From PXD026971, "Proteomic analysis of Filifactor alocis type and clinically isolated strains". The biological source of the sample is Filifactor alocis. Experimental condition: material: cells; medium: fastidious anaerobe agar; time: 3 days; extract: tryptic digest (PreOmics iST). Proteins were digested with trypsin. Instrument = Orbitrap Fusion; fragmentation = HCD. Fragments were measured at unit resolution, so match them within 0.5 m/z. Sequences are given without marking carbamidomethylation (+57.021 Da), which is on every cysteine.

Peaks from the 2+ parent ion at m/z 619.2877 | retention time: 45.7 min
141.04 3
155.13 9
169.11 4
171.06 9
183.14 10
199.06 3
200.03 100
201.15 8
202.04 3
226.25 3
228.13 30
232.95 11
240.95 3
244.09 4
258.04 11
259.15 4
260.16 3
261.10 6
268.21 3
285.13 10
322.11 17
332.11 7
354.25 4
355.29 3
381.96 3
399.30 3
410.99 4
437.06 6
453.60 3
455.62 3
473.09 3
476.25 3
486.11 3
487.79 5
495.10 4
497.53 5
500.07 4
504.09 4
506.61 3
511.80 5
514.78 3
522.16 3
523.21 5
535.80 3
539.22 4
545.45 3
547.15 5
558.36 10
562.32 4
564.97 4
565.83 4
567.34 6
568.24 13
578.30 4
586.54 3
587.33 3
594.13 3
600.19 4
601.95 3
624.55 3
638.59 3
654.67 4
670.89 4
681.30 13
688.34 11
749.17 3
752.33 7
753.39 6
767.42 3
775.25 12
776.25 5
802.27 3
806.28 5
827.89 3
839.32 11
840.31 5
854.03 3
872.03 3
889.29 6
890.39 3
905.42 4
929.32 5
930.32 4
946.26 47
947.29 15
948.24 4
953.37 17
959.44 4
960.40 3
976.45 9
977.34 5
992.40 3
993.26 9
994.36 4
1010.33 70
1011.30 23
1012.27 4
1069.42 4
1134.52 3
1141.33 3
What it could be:
* NIGNSALMDM(+15.99)R - confident
Molecular formula: C48H84N16O18S2 | Intensity explained: 43% | Backbone bonds with an ion: 7 of 10 | From protein: S-layer domain protein (HMPREF0389_01452, D6GTL4) | Location: 204-214
Peak assignments:
a2	200.03
y9	1010.33
b2	228.13
y9 isotope	1011.30
y2	322.11
y8	953.37
y5	681.30
y4	568.24
y7	839.32
b3	285.13
y6	752.33
y7 isotope	840.31
b6-H2O	539.22
b4	399.30
y9-H2O	992.40